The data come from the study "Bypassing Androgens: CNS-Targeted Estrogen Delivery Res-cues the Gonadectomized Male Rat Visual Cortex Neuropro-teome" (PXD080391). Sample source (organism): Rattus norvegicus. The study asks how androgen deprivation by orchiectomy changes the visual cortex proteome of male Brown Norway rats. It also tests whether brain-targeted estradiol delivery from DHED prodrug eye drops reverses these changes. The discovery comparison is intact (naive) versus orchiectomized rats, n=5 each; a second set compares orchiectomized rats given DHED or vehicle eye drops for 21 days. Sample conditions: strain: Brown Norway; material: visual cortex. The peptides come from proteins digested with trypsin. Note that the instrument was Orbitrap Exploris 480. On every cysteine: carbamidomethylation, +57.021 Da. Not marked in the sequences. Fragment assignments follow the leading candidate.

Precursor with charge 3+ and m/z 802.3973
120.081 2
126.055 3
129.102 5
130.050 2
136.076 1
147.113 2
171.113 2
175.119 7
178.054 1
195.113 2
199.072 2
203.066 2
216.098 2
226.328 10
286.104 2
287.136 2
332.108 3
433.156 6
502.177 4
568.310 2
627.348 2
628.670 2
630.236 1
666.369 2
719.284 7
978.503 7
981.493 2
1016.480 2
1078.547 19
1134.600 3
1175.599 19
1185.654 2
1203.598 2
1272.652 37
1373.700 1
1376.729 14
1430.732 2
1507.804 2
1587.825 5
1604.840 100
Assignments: 175.119 y1 | 666.369 y5 | 981.493 y8 | 1078.547 y9 | 1175.599 y10 | 1272.652 y11 | 1373.700 y12 | 1587.825 y14 | 130.050 b1 | 332.108 b3 | 433.156 b4 | 719.284 b7 | 287.136 y2-NH3 | 978.503 y18-NH3^2+ | 199.072 b2-H2O | 502.177 b5-H2O | 630.236 b6-H2O | 171.113 int AV | 195.113 int PP | 203.066 int SD | 216.098 int SQ
Putative peptide: [+42.0106]-SSDTSQAVITTPPPPSMPHKER
Estimated confidence: 99%
Could also be: -
Theoretical neutral mass: 2404.1693 Da; Share of listed intensity explained: 46%; Backbone bonds with an ion: 12 of 21; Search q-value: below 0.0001; Protein match: Gamma-adducin (Add3, Q62847); Neutral mass: 2404.170 Da; Order not fixed by the main ion series: S2-D3, S5-A7, I9-T10, P15-M17, P18-E21